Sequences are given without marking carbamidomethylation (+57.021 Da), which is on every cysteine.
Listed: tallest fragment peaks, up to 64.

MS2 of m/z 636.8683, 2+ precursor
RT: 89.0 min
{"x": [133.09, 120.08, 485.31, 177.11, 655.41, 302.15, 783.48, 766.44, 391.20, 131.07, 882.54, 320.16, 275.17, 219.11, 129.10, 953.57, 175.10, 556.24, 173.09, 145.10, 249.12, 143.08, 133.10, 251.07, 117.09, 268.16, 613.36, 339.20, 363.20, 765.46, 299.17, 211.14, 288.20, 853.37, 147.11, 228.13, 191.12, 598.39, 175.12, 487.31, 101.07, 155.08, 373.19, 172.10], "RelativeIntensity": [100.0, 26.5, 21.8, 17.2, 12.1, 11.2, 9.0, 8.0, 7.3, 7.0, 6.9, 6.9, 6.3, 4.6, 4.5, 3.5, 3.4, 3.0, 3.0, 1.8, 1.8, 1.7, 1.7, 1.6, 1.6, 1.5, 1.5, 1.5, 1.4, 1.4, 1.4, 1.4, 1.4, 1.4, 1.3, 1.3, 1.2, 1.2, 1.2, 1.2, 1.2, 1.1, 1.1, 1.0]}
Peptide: ATFAVQGLPLGAK 99%
Modifications: none; Share of listed intensity explained: 50%; Backbone bonds with an ion: 9 of 12; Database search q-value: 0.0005
Fragment annotation: 120.08 [F immonium], 485.31 [y5], 655.41 [y7], 302.15 [b3-18], 783.48 [y8], 766.44 [y8-17], 391.20 [b4], 882.54 [y9], 320.16 [b3], 275.17 [y3], 219.11 [internal FA], 129.10 [y1-18], 953.57 [y10], 173.09 [b2], 145.10 [a2], 249.12 [internal TF], 339.20 [internal PLGA], 363.20 [a4], 299.17 [internal AVQ], 211.14 [internal LP], 147.11 [y1], 228.13 [internal VQ], 191.12 [internal FA-28], 598.39 [y6], 101.07 [Q immonium], 155.08 [b2-18], 373.19 [b4-18]

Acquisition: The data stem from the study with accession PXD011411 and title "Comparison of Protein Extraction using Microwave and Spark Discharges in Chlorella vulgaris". The origin of the sample is Chlorella vulgaris. Sample details: material: whole cells; treatment: spark discharge; extract: pellet; time: directly processed. Digestion of the proteins employed trypsin. The instrument in this experiment was Q Exactive; ions were fragmented by HCD.